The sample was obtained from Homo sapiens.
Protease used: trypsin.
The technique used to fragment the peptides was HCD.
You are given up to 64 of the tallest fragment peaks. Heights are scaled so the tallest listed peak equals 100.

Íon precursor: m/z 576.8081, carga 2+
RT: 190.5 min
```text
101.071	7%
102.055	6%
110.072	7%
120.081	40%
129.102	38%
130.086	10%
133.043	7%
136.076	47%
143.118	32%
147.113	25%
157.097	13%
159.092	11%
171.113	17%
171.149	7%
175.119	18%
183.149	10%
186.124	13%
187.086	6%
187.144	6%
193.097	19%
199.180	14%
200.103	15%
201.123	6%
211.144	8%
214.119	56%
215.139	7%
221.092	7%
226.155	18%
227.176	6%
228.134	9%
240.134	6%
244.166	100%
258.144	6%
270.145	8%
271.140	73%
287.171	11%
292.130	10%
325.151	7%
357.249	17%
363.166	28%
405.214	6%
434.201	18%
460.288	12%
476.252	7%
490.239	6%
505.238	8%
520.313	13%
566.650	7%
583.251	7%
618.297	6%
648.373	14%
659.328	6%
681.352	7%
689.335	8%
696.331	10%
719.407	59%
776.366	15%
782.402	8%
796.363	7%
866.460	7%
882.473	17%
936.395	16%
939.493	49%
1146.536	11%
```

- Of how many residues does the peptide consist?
  10 residues.

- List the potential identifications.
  {"[Carbamyl]-GLGYAQYLPK": "99%"}

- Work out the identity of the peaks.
  244.166: y2
271.140: b3
719.407: y6
214.119: b2
939.493: y8
136.076: immonium Y
129.102: y1-H2O
143.118: int. LG-CO
363.166: int. YAQ
147.113: y1
193.097: int. GY-CO
226.155: y2-H2O
434.201: b4
882.473: y7
171.113: int. LG
357.249: y3
200.103: int. AQ
648.373: y5
186.124: a2
520.313: y4
183.149: int. LP-CO
130.086: y1-NH3
292.130: int. QY
505.238: b5
211.144: int. LP
796.363: b7
476.252: int. AQYL
221.092: int. GY
101.071: immonium Q
405.214: int. QYL

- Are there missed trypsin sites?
  Zero missed sites.